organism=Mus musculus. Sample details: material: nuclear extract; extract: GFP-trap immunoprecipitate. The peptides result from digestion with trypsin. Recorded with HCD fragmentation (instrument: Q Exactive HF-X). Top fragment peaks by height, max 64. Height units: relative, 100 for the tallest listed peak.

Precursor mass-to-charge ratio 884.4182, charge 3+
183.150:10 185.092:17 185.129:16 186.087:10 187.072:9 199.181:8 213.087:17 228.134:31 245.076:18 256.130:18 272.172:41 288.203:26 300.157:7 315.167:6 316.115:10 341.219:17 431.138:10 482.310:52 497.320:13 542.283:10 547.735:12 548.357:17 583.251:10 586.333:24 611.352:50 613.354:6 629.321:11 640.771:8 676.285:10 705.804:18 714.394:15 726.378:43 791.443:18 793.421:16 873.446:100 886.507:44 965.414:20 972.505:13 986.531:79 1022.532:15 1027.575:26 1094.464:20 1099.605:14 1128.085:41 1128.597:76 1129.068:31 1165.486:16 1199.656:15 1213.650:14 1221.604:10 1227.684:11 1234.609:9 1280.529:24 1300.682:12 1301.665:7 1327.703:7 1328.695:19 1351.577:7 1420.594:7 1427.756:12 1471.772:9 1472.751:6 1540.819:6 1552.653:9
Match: SPAPPDDGIDEADASNLLFDEPIPR (prob. 99%)
PTMs: none; Formula: C115H175N29O43; Theoretical neutral mass: 2650.2399 Da; Bonds covered: 15 of 24; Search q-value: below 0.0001; Observed mass: 2650.233 Da
Fragment annotation:
* 272.172 = y2 +PR
* 482.310 = y4 +PI
* 611.352 = y5 +E
* 726.378 = y6 +D
* 873.446 = y7 +F
* 986.531 = y8 +L
* 1099.605 = y9 +L
* 1213.650 = y10 +N
* 1300.682 = y11 +S
* 185.092 = b2 +SP
* 256.130 = b3 +A
* 965.414 = b10
* 1094.464 = b11 +E
* 1165.486 = b12 +A
* 1280.529 = b13 +D
* 1351.577 = b14 +A
* 1552.653 = b16 +SN
* 1420.594 = b15-H2O
* 228.134 = a3
* 187.072 = int(AD)
* 213.087 = int(PD)
* 245.076 = int(DE)
* 315.167 = int(SNL)
* 316.115 = int(DEA)
* 341.219 = int(NLL)
* 431.138 = int(DEAD)
Another precursor seems to contribute: AILDEVTHVQDLFLR, 2+, precursor 884.98. Ions: b2 185.129, y2 288.203, b5 542.283, y4 548.357, y6 791.443, y8 1027.575, b11 1221.604, y10 1227.684